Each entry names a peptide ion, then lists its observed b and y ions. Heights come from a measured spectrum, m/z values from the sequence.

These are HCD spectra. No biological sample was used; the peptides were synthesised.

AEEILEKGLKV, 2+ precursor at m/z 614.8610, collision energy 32
118.086	3	y1
201.087	100	b2
246.181	24	y2
330.130	82	b3
359.265	2	y3
393.758	4	y7++
416.287	15	y4
443.214	20	b4
450.300	6	y8++
514.821	12	y9++
544.382	29	y5
579.342	7	y10++
673.424	31	y6
685.340	3	b6
786.508	70	y7
813.435	1	b7
870.457	10	b8
899.592	32	y8
983.541	10	b9
1028.635	32	y9
1157.678	2	y10

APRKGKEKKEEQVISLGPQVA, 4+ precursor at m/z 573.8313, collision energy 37
169.097	2	b2
189.123	68	y2
317.182	2	y3
319.708	7	b6++
325.198	9	b3
384.230	5	b7++
448.277	7	b8++
453.293	6	b4
470.600	13	b12+++
503.623	49	b13+++
512.325	6	b9++
541.318	36	b14+++
552.305	2	y15+++
570.328	83	b15+++
576.846	3	b10++
608.023	14	b16+++
627.030	100	b17+++
638.410	6	b6
641.367	10	b11++
659.381	7	b18+++
702.067	3	b19+++
705.397	33	b12++
754.931	76	b13++
767.452	11	b7
784.456	11	y8
811.473	60	b14++
854.989	69	b15++
895.547	6	b8
911.531	41	b16++
940.042	94	b17++
984.560	3	y18++

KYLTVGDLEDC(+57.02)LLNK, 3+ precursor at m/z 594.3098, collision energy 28
147.113	12	y1
261.156	43	y2
292.166	3	b2
324.181	5	y5++
331.697	2	b6++
374.240	27	y3
381.694	7	y6++
389.211	6	b7++
405.250	14	b3
445.753	3	b8++
446.216	2	y7++
487.324	15	y4
502.758	6	y8++
506.297	14	b4
510.274	2	b9++
567.787	2	b10++
605.366	22	b5
638.316	1	y11++
647.354	26	y5
647.803	2	b11++
662.387	8	b6
762.381	88	y6
777.414	100	b7
890.498	33	b8
891.424	55	y7
1004.508	6	y8
1019.541	6	b9
1119.535	2	y9
1134.568	3	b10
1176.557	5	y10
1294.598	4	b11
1407.682	3	b12

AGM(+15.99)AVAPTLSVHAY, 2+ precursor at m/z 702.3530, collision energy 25
276.101	50	b3
347.138	91	b4
390.177	29	y3
444.235	3	y8++
446.207	98	b5
489.246	28	y4
517.244	76	b6
576.278	14	y5
611.816	2	b13++
614.297	1	b7
638.324	7	y12++
666.834	2	y13++
689.362	4	y6
790.409	3	y7
828.428	2	b9
887.462	100	y8
958.499	93	y9
1057.568	22	y10
1128.605	15	y11

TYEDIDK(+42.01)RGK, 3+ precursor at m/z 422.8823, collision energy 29
147.113	6	y1
204.134	5	y2
265.118	36	b2
265.674	42	y4++
323.188	16	y5++
360.235	10	y3
379.730	51	y6++
437.243	47	y7++
501.764	100	y8++
509.188	2	b4
530.341	47	y4
583.296	57	y9++
645.368	61	y5
758.452	20	y6
873.479	30	y7
1002.521	6	y8